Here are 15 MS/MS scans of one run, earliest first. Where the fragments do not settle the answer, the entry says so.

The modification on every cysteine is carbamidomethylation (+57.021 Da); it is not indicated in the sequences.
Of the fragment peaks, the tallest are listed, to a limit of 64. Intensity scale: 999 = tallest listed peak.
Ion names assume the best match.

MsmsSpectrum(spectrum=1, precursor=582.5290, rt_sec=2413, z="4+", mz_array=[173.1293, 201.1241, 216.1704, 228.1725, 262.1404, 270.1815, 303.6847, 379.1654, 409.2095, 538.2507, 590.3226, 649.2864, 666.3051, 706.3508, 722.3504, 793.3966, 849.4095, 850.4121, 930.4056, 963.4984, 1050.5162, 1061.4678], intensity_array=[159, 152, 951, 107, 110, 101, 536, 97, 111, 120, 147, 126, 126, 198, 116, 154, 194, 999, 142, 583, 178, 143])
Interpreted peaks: [(262.1404, "y2"), (409.2095, "y3"), (538.2507, "y4"), (666.3051, "y5"), (930.4056, "y7"), (1061.4678, "y8"), (228.1725, "b2"), (649.2864, "y5-NH3")]
Interpretation: VKLTSDAQTGHQMTYQEFDK
ID confidence: 90%
Calculated mass: 2326.0900 Da; Precursor error: -1.3 ppm; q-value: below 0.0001; Source protein: Levansucrase (ftf, P11701); Precursor neutral mass: 2326.087 Da; Order not fixed by the main ion series: V1-K2, L3-Q12, T14-Y15, D19-K20

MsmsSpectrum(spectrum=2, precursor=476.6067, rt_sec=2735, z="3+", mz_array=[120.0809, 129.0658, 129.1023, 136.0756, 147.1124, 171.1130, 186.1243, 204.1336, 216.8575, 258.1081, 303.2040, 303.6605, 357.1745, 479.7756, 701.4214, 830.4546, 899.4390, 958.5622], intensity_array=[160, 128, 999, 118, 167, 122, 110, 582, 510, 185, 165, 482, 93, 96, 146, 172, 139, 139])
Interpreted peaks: [(147.1124, "y1"), (204.1336, "y2"), (303.2040, "y3"), (701.4214, "y7"), (830.4546, "y8"), (958.5622, "y9"), (479.7756, "y9 2+"), (171.1130, "b2"), (899.4390, "b9"), (129.1023, "y1-H2O"), (186.1243, "y2-H2O"), (258.1081, "internal GAE"), (357.1745, "internal GAEV")]
Interpretation: IGAEVKEGDILVGK
ID confidence: 99%
Calculated mass: 1426.8031 Da; Precursor error: -3.4 ppm; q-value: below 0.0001; Source protein: DNA-directed RNA polymerase subunit beta (rpoB, Q8DS46); Precursor neutral mass: 1426.798 Da; Order not fixed by the main ion series: I1-G2, A3-V5, G8-D9

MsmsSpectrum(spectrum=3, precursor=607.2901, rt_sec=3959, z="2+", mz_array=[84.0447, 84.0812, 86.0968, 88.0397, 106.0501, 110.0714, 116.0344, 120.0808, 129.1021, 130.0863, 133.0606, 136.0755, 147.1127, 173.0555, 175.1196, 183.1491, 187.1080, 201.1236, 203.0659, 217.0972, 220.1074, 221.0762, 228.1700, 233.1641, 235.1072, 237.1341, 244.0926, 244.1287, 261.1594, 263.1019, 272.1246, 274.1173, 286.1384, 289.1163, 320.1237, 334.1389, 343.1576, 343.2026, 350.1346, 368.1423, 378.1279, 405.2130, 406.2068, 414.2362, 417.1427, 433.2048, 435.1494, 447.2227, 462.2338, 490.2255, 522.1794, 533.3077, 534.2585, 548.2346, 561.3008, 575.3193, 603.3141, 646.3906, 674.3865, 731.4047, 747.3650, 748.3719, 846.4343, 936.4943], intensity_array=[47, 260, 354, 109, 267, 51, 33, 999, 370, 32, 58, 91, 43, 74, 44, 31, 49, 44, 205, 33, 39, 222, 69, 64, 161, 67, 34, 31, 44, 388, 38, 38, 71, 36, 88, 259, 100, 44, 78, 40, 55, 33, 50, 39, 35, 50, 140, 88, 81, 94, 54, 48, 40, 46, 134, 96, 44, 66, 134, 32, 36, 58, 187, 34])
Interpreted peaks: [(106.0501, "y1"), (221.0762, "y2"), (368.1423, "y3"), (228.1700, "b2"), (343.2026, "b3"), (414.2362, "b4"), (561.3008, "b5"), (674.3865, "b6"), (731.4047, "b7"), (846.4343, "b8"), (88.0397, "y1-H2O"), (203.0659, "y2-H2O"), (350.1346, "y3-H2O"), (522.1794, "y5-H2O"), (533.3077, "a5"), (646.3906, "a6"), (173.0555, "internal GD"), (233.1641, "internal FI-CO"), (235.1072, "internal DF-CO"), (244.1287, "internal KD"), (261.1594, "internal FI"), (263.1019, "internal DF"), (286.1384, "internal IGD"), (320.1237, "internal GDF"), (334.1389, "internal DAF"), (378.1279, "internal DFD"), (433.2048, "internal FIGD"), (435.1494, "internal GDFD"), (447.2227, "internal DAFI"), (462.2338, "internal KDAF"), (84.0812, "immonium K-NH3"), (86.0968, "immonium L/I"), (120.0808, "immonium F")]
Interpretation: VKDAFIGDFDS
ID confidence: 99%
Calculated mass: 1212.5663 Da; Precursor error: -0.5 ppm; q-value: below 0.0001; Source protein: NAD kinase (nadK, Q8DU98); Precursor neutral mass: 1212.566 Da; Order not fixed by the main ion series: V1-K2

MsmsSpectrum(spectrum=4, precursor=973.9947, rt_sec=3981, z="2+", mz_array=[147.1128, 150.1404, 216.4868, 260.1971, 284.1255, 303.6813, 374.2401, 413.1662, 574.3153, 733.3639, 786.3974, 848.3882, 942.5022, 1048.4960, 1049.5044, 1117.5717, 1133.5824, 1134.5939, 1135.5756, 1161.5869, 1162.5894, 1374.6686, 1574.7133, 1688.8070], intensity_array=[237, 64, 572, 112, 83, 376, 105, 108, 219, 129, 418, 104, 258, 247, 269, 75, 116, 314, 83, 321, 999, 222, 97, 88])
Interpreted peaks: [(147.1128, "y1"), (260.1971, "y2"), (374.2401, "y3"), (574.3153, "y5"), (786.3974, "y7"), (733.3639, "b6"), (848.3882, "b7"), (1048.4960, "b9"), (1161.5869, "b10"), (284.1255, "internal PDA"), (413.1662, "internal PDAE"), (1049.5044, "b9 13C")]
Interpretation: RYANLDDTVIPDAENLK
ID confidence: 99%
Calculated mass: 1945.9745 Da; Precursor error: +0.2 ppm; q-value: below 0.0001; Source protein: 2,3-bisphosphoglycerate-dependent phosphoglycerate mutase (gpmA, P59161); Precursor neutral mass: 1945.975 Da; Order not fixed by the main ion series: R1-D6, T8-V9, P11-D12, A13-E14

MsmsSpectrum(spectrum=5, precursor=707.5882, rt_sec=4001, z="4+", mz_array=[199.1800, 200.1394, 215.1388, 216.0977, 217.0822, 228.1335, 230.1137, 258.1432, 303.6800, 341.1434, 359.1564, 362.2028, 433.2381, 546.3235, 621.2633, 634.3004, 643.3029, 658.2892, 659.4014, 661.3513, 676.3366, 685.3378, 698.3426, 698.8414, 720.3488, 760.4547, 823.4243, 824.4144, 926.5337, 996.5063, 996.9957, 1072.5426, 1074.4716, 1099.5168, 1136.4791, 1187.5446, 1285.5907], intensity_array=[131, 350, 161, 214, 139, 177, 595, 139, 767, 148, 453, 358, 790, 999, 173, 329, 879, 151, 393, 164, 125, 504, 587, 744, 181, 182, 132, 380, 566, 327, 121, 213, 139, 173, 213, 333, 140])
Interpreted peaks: [(362.2028, "y3"), (433.2381, "y4"), (546.3235, "y5"), (659.4014, "y6"), (760.4547, "y7"), (996.5063, "y18 2+"), (230.1137, "b2"), (359.1564, "b3"), (258.1432, "y2-NH3"), (341.1434, "b3-H2O")]
Interpretation: TQEFDSQPSETDKLMTNDTIIASQK
ID confidence: 90%
Calculated mass: 2826.3229 Da; Precursor error: +0.3 ppm; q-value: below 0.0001; Source protein: D-alanine--D-alanine ligase (ddl, P95803); Precursor neutral mass: 2826.324 Da; Order not fixed by the main ion series: T1-Q2, F4-Q7, P8-D18, S23-K25

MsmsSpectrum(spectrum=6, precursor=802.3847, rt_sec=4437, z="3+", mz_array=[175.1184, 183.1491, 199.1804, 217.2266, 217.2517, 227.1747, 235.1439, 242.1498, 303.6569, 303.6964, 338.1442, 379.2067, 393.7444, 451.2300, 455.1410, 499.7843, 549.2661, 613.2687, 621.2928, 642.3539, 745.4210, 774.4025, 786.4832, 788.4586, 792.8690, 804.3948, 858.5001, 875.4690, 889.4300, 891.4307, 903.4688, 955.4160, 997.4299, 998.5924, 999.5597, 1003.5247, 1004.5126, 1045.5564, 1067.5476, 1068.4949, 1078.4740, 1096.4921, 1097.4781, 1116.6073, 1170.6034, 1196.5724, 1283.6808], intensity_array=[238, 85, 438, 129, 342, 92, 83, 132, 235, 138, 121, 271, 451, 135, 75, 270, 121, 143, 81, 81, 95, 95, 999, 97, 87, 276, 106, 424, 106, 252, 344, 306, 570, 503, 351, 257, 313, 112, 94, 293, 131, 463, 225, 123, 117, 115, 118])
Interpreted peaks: [(379.2067, "y3"), (613.2687, "y5"), (955.4160, "y8"), (1068.4949, "y9"), (1196.5724, "y10"), (338.1442, "b3"), (451.2300, "b4"), (997.4299, "b9"), (1096.4921, "b10"), (891.4307, "y8-CH4SO"), (1004.5126, "y9-CH4SO"), (621.2928, "b6-H2O"), (1078.4740, "b10-H2O")]
Interpretation: EHAISTQDDVIQIDNISM(ox)MTK
ID confidence: 75%
Other candidates: EHAISTQDDVIQIDNISMM(ox)TK [15%]
These differ only in where the modification sits.
Source protein: DUF3137 domain-containing protein (IGS65_007945, A0AAX1K1G5); Precursor neutral mass: 2404.132 Da

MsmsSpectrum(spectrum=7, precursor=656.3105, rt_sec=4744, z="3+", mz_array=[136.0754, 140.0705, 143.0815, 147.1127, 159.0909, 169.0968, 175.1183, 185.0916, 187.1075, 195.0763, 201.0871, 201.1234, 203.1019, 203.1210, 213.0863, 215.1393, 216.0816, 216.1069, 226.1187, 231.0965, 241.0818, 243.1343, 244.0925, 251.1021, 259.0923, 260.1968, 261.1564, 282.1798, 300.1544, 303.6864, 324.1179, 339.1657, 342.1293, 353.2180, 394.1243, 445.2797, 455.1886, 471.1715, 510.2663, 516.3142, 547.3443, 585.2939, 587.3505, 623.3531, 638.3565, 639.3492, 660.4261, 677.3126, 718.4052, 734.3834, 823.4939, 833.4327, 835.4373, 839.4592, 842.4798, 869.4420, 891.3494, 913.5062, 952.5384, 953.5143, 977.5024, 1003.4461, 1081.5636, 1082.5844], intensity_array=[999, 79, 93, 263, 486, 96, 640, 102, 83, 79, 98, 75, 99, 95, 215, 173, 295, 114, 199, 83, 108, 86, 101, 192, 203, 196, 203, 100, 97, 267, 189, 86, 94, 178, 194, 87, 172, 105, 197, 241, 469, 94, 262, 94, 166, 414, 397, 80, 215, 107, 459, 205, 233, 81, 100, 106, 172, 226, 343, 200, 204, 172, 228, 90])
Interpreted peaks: [(147.1127, "y1"), (261.1564, "y2"), (445.2797, "y4"), (516.3142, "y5"), (587.3505, "y6"), (734.3834, "y7"), (835.4373, "y8"), (977.5024, "y10"), (143.0815, "b2"), (891.3494, "b8"), (913.5062, "y10-CH4SO")]
Interpretation: AANDFENEVAATM(ox)AAALNK
ID confidence: 90%
Calculated mass: 1965.9102 Da; Precursor error: -0.3 ppm; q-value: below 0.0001; Source protein: Elongation factor Ts (tsf, Q8DS12); Precursor neutral mass: 1965.910 Da; Order not fixed by the main ion series: N3-E8, A16-L17

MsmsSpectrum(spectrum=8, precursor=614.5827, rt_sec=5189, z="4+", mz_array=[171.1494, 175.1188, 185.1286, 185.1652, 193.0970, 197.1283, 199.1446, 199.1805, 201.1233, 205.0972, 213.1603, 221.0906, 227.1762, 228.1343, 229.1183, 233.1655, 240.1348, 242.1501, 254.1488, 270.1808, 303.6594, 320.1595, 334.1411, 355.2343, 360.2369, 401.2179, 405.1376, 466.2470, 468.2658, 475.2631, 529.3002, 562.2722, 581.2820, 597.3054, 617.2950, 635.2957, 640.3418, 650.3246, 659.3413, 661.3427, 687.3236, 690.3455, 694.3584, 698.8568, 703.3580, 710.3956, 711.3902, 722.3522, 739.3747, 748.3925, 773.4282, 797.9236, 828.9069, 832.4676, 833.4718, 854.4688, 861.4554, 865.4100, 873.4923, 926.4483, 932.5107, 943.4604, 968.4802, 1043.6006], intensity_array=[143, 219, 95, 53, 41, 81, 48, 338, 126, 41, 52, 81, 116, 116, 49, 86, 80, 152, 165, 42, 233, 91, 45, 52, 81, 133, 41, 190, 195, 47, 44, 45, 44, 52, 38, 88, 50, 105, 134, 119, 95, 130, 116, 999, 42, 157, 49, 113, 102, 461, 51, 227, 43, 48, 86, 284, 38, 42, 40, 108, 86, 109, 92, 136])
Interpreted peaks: [(175.1188, "y1"), (468.2658, "y4"), (597.3054, "y5"), (710.3956, "y6"), (650.3246, "y11 2+"), (698.8568, "y12 2+"), (466.2470, "y12 3+"), (797.9236, "y14 2+"), (854.4688, "y15 2+"), (932.5107, "y17 2+"), (227.1762, "b2"), (748.3925, "b7"), (861.4554, "b8"), (690.3455, "y12-NH3 2+"), (739.3747, "y13-H2O 2+"), (199.1805, "a2"), (833.4718, "a8"), (171.1494, "internal VV-CO"), (185.1652, "internal VL-CO"), (193.0970, "internal YG-CO"), (197.1283, "internal VP"), (199.1446, "internal VV"), (201.1233, "internal LS"), (213.1603, "internal VL"), (221.0906, "internal YG"), (229.1183, "internal DI"), (254.1488, "internal VPG"), (270.1808, "internal GVL"), (320.1595, "internal YGV"), (687.3236, "internal PGNRFD")]
Interpretation: LLSDYGVLVVPGNRFDIEGHVR
ID confidence: 90%
Calculated mass: 2454.3019 Da; Precursor error: -0.1 ppm; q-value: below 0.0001; Source protein: Aminotransferase (IGS65_004045, A0AAX1K4P7); Precursor neutral mass: 2454.302 Da; Order not fixed by the main ion series: S3-Y5, G6-V7, G12-D16, G19-V21

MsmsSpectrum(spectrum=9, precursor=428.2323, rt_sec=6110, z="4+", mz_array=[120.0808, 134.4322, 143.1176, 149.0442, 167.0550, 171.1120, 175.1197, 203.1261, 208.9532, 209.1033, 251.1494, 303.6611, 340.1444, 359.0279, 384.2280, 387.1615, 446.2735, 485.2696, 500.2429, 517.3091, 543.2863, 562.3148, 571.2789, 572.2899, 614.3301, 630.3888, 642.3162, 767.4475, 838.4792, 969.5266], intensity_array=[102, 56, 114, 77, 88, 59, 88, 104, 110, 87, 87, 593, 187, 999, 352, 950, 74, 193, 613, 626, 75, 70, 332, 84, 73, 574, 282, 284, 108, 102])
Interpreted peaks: [(175.1197, "y1"), (446.2735, "y4"), (517.3091, "y5"), (630.3888, "y6"), (767.4475, "y7"), (384.2280, "y7 2+"), (838.4792, "y8"), (969.5266, "y9"), (485.2696, "y9 2+"), (387.1615, "b3"), (500.2429, "b4"), (571.2789, "b5"), (642.3162, "b6"), (543.2863, "a5"), (143.1176, "internal AV-CO"), (171.1120, "internal AV"), (209.1033, "internal AH"), (251.1494, "internal HL"), (340.1444, "internal MAH")]
Interpretation: RDDLAAVMAHLAASLR
ID confidence: 99%
Calculated mass: 1708.9043 Da; Precursor error: -2.4 ppm; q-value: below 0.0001; Source protein: Methionine--tRNA ligase (metG, A0AAX1K2M5); Precursor neutral mass: 1708.900 Da; Order not fixed by the main ion series: R1-D3, A13-L15

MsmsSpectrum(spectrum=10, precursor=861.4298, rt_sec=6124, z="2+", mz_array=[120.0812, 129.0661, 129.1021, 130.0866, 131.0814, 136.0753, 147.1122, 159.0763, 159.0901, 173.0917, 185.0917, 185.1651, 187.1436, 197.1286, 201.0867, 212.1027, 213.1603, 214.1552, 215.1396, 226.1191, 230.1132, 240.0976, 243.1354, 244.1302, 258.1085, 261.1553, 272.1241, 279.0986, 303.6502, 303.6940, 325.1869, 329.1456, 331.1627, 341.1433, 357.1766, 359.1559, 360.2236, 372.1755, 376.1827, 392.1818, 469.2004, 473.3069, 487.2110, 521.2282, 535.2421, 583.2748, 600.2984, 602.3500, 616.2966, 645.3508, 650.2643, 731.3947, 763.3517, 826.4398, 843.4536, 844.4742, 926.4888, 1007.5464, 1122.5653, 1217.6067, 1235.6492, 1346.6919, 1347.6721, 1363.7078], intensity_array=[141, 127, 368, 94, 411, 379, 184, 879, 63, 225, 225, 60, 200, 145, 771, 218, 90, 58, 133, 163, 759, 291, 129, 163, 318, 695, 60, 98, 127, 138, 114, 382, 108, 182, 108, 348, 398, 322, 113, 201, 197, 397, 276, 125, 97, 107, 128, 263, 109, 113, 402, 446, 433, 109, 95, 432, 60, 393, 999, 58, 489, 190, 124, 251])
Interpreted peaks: [(147.1122, "y1"), (261.1553, "y2"), (360.2236, "y3"), (473.3069, "y4"), (602.3500, "y5"), (731.3947, "y6"), (844.4742, "y7"), (1007.5464, "y8"), (1122.5653, "y9"), (1235.6492, "y10"), (1363.7078, "y11"), (159.0763, "b2"), (230.1132, "b3"), (359.1559, "b4"), (487.2110, "b5"), (600.2984, "b6"), (129.1021, "y1-H2O"), (130.0866, "y1-NH3"), (244.1302, "y2-NH3"), (1346.6919, "y11-NH3"), (212.1027, "b3-H2O"), (341.1433, "b4-H2O"), (469.2004, "b5-H2O"), (583.2748, "b6-NH3"), (131.0814, "a2"), (331.1627, "a4"), (173.0917, "internal AE-CO"), (185.1651, "internal LV-CO"), (201.0867, "internal AE"), (213.1603, "internal LV"), (215.1396, "internal IE-CO"), (240.0976, "internal EQ-H2O"), (243.1354, "internal IE"), (258.1085, "internal EQ"), (272.1241, "internal AAE"), (279.0986, "internal DY"), (329.1456, "internal AEQ"), (357.1766, "internal QID"), (372.1755, "internal IEE"), (392.1818, "internal IDY"), (535.2421, "internal YIEE"), (136.0753, "immonium Y")]
Interpretation: SAAEQIDYIEELVNK
ID confidence: 99%
Calculated mass: 1720.8519 Da; Precursor error: -4.0 ppm; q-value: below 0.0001; Source protein: Enolase (eno, Q8DTS9); Precursor neutral mass: 1720.845 Da; Order not fixed by the main ion series: S1-A2

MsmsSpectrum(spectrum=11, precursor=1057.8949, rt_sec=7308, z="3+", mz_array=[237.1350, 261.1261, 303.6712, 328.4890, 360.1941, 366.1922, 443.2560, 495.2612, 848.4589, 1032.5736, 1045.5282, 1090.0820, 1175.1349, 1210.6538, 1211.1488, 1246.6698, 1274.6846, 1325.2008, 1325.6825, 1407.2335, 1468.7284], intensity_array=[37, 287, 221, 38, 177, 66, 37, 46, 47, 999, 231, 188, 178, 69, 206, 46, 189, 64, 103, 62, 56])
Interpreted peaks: [(1045.5282, "y9"), (848.4589, "y15 2+"), (1032.5736, "y19 2+"), (1090.0820, "y20 2+"), (1175.1349, "y22 2+"), (1210.6538, "y23 2+"), (1274.6846, "y25 2+"), (1325.2008, "y26 2+"), (261.1261, "b2"), (360.1941, "b3")]
Interpretation: LM(ox)VYTGAAGIDPATVLPLVIDAGTNREELR
ID confidence: 90%
Calculated mass: 3170.6645 Da; Precursor error: -0.5 ppm; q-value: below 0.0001; Source protein: Malolactic enzyme (IGS65_008360, A0AAX1K1Q5); Precursor neutral mass: 3170.663 Da; Order not fixed by the main ion series: L1-M2, G6-A7, G9-I10, P12-V15, L16-D21, A22-R30

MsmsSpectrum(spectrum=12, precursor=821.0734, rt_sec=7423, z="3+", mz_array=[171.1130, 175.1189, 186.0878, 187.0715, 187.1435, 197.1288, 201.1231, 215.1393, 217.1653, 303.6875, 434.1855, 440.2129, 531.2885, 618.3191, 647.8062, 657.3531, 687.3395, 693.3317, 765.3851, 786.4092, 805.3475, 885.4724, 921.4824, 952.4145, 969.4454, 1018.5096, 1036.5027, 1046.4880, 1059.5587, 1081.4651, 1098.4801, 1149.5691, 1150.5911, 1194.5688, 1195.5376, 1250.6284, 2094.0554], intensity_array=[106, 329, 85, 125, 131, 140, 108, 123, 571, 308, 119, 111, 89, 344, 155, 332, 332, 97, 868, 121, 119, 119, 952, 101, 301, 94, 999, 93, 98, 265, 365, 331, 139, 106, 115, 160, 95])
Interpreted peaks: [(175.1189, "y1"), (531.2885, "y4"), (618.3191, "y5"), (765.3851, "y6"), (921.4824, "y8"), (1036.5027, "y9"), (1149.5691, "y10"), (1250.6284, "y11"), (186.0878, "b2"), (693.3317, "b6"), (969.4454, "b8"), (1098.4801, "b9"), (1018.5096, "y9-H2O"), (434.1855, "b4-NH3"), (805.3475, "b7-NH3"), (952.4145, "b8-NH3"), (1081.4651, "b9-NH3"), (647.8062, "b11-H2O 2+"), (187.1435, "internal LT-CO"), (197.1288, "internal LT-H2O"), (215.1393, "internal LT")]
Interpretation: QGHQIEEFELTLDGVFSNLER
ID confidence: 99%
Calculated mass: 2460.1921 Da; Precursor error: +2.5 ppm; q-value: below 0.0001; Precursor neutral mass: 2460.198 Da; Order not fixed by the main ion series: Q1-G2, H3-E6, E7-F8, G14-V15, N18-E20

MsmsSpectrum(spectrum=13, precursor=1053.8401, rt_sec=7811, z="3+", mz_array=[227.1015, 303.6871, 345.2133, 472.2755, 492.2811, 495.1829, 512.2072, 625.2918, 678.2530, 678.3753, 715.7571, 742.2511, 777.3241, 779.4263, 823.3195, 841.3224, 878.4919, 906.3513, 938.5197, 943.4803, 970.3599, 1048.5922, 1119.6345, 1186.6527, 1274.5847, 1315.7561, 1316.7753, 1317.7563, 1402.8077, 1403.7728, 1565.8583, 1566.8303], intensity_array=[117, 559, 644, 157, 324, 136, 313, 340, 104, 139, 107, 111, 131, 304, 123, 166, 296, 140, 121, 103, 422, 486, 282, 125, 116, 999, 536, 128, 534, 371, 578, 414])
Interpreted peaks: [(345.2133, "y3"), (492.2811, "y4"), (678.3753, "y6"), (779.4263, "y7"), (878.4919, "y8"), (1048.5922, "y10"), (1119.6345, "y11"), (1315.7561, "y13"), (1402.8077, "y14"), (1565.8583, "y15"), (742.2511, "b7"), (841.3224, "b8"), (970.3599, "b9"), (678.2530, "b7-CH4SO"), (777.3241, "b8-CH4SO"), (823.3195, "b8-H2O"), (227.1015, "internal EP"), (512.2072, "internal PENGN"), (625.2918, "internal PENGNI")]
Interpretation: M(ox)M(ox)GDGFAVEPENGNIYSPVAGLVTSVFPTK
ID confidence: 90%
Calculated mass: 3158.4940 Da; Precursor error: +1.4 ppm; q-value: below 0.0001; Precursor neutral mass: 3158.498 Da; Order not fixed by the main ion series: M1-A7, P10-I15, P18-V19, G21-L22, S25-V26, P28-K30

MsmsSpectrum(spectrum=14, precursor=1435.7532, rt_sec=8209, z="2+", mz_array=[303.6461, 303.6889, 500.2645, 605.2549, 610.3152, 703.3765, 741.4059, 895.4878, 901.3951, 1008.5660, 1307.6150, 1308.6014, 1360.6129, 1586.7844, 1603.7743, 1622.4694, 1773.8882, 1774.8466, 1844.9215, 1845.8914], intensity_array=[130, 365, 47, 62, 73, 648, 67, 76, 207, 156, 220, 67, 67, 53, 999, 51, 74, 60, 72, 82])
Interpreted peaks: [(703.3765, "y6"), (1307.6150, "y11"), (1603.7743, "y14"), (1773.8882, "y16"), (1844.9215, "y17"), (500.2645, "b5"), (741.4059, "b7"), (610.3152, "b6-H2O"), (895.4878, "b9-H2O"), (1008.5660, "b10-H2O"), (605.2549, "internal PTQYD")]
Interpretation: DLSIAQLATLAGIPQAPTQYDPYAQPK
ID confidence: 90%
Calculated mass: 2869.4862 Da; Precursor error: +2.0 ppm; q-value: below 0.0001; Source protein: Penicillin-binding protein PBP1A (pbp1a, A0AAX1K0V0); Precursor neutral mass: 2869.492 Da; Order not fixed by the main ion series: D1-A5, Q6-L7, A8-L10, G12-I13, P14-A16, P17-D21, P22-K27

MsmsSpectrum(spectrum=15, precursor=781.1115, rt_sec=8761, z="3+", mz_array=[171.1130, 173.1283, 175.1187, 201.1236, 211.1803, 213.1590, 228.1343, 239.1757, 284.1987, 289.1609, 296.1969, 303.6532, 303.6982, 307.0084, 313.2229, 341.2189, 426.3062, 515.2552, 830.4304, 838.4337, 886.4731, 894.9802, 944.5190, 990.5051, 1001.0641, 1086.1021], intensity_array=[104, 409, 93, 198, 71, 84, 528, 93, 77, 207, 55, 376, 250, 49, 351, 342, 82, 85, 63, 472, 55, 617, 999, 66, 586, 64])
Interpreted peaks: [(175.1187, "y1"), (289.1609, "y2"), (515.2552, "y4"), (838.4337, "y14 2+"), (894.9802, "y15 2+"), (944.5190, "y16 2+"), (1001.0641, "y17 2+"), (1086.1021, "y19 2+"), (171.1130, "b2"), (228.1343, "b3"), (341.2189, "b4"), (886.4731, "y15-NH3 2+"), (313.2229, "a4"), (213.1590, "internal IV"), (284.1987, "internal LGL")]
Interpretation: GLGLIVIDYLQLITGTRPENR
ID confidence: 90%
Calculated mass: 2340.3165 Da; Precursor error: -1.6 ppm; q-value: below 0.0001; Source protein: Replicative DNA helicase (dnaB, A0AAX1K1S2); Precursor neutral mass: 2340.313 Da; Order not fixed by the main ion series: G1-L2, D8-R17, P18-E19

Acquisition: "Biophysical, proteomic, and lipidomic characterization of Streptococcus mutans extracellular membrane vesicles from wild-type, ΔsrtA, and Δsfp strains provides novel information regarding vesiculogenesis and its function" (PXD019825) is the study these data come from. Material from Streptococcus mutans serotype C was analysed. Experimental condition: material: cytoplasmic membrane; medium: Terleckyj defined medium; genotype: wild type. The protein sample was treated with trypsin for digestion. Acquired on Q Exactive HF.